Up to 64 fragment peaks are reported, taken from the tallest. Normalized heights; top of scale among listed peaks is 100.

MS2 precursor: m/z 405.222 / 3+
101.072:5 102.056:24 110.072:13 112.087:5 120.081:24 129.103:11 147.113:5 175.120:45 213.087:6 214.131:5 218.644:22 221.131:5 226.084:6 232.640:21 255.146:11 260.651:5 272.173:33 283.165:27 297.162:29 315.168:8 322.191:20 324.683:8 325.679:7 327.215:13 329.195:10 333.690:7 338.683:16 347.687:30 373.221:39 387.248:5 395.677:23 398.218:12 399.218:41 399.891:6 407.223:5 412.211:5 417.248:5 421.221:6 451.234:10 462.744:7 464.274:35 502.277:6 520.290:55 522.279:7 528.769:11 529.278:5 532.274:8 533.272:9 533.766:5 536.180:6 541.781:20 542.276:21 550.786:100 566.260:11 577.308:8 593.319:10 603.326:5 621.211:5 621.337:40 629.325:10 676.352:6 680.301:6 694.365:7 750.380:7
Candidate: LGRHETFTPR
Est. probability: 99%
Other possibilities: n/a
Chemical formula: C53H84N18O15 | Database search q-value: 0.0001 | From protein: DUF4007 domain-containing protein (SAMN02745219_01081, A0A1M6E0V2) | Neutral mass: 1212.644 Da
Fragment assignments: 102.056 = imm. E | 110.072 = imm. H | 112.087 = imm. R-NH3 | 120.081 = imm. F | 175.120 = y1 | 214.131 = int GR | 232.640 = b4²⁺ | 255.146 = y2-NH3 | 260.651 = y4²⁺ | 272.173 = y2 | 297.162 = b5²⁺ | 327.215 = b3 | 338.683 = b6-H2O²⁺ | 347.687 = b6²⁺ | 373.221 = y3 | 399.218 = precursor-H2O³⁺ | 412.211 = b7-H2O²⁺ | 421.221 = b7²⁺ | 462.744 = b8-H2O²⁺ | 464.274 = b4 | 502.277 = y4-H2O | 520.290 = y4 | 522.279 = y8²⁺ | 541.781 = y9-H2O²⁺ | 542.276 = y9-NH3²⁺ | 550.786 = y9²⁺ | 593.319 = b5 | 603.326 = y5-H2O | 621.337 = y5 | 676.352 = b6-H2O | 694.365 = b6 | 750.380 = y6

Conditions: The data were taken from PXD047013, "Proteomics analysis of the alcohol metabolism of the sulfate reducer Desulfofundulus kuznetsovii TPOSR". The sample was prepared from Desulfofundulus sp. TPOSR. Conditions of this sample: strain: TPOSR (DSM 110707); genome: GCF_011393055.1; material: cells; treatment: lactate (20 mM) as electron donor; time: mid-exponential phase. Protease for the digest: trypsin. The instrument in this experiment was Orbitrap Exploris 480; ions were fragmented by HCD.